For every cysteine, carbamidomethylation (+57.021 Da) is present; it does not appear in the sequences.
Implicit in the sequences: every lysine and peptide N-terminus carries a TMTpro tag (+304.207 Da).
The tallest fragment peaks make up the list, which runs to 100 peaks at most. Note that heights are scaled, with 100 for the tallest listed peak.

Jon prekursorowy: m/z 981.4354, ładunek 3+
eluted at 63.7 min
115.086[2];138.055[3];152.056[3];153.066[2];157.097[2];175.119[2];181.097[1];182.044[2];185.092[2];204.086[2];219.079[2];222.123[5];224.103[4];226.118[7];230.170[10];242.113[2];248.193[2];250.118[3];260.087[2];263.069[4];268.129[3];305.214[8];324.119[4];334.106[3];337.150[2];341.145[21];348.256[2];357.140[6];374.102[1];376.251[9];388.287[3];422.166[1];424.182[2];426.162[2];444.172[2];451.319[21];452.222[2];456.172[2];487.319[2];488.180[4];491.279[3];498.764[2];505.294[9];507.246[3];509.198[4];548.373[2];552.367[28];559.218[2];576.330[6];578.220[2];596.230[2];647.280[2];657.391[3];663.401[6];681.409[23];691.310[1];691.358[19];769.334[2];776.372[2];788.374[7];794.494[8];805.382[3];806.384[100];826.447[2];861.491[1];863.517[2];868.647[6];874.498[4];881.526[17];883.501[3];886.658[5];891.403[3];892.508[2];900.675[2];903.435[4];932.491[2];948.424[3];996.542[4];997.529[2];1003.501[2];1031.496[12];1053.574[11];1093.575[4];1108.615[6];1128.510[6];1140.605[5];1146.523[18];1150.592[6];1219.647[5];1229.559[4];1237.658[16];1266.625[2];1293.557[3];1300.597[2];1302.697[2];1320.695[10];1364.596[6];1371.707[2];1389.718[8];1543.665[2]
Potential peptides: {"AEADDPQDM[Oxidation]ACT[Phospho]PSGDSLETK": "confident"}
Modifications: oxidation on M9 and phosphorylation on T12
Elemental formula: C104[13C]14H191N26[15N]4O50PS2
Calculated monoisotopic mass: 2941.2855 Da
Precursor mass error: -0.4 ppm
Explained intensity: 74%
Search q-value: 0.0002
From protein: Zinc finger transcription factor Trps1 (Trps1, Q925H1)
Observed mass: 2941.284 Da
Peak labels: internal-PS-28 = 157.097, internal-PS = 185.092, internal-M[Oxidation]A = 219.079, internal-PSG-18 = 224.103, internal-PQ = 226.118, internal-PSG = 242.113, internal-SGD = 260.087, internal-DM[Oxidation] = 263.069, whole tag = 305.214, internal-DM[Oxidation]A = 334.106, internal-DPQ = 341.145, a1 = 348.256, internal-PSGD = 357.140, b1 = 376.251, internal-PSGDS = 444.172, y1 = 451.319, internal-DDPQ = 456.172, internal-PQDM[Oxidation] = 488.180, b2 = 505.294, y2 = 552.367, internal-PQDM[Oxidation]A = 559.218, b3 = 576.330, y3-18 = 663.401, y3 = 681.409, b4 = 691.358, b5-18 = 788.374, y4 = 794.494, b5 = 806.384, y5-18 = 863.517, y5 = 881.526, b6 = 903.435, a7 = 1003.501, b7 = 1031.496, y7 = 1053.574, b8-18 = 1128.510, y8 = 1140.605, b8 = 1146.523, y9-18 = 1219.647, b9-64 = 1229.559, y9 = 1237.658, b9 = 1293.557, b10-64 = 1300.597, y10-98 = 1320.695, b10 = 1364.596

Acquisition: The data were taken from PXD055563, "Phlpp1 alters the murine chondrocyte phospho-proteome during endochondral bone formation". The sample under study is from Mus musculus. Sample conditions: material: chondrocytes; extract: phosphopeptide enriched (Fe-NTA); fraction: 03. Proteolysis: trypsin. Instrument = Orbitrap Fusion Lumos.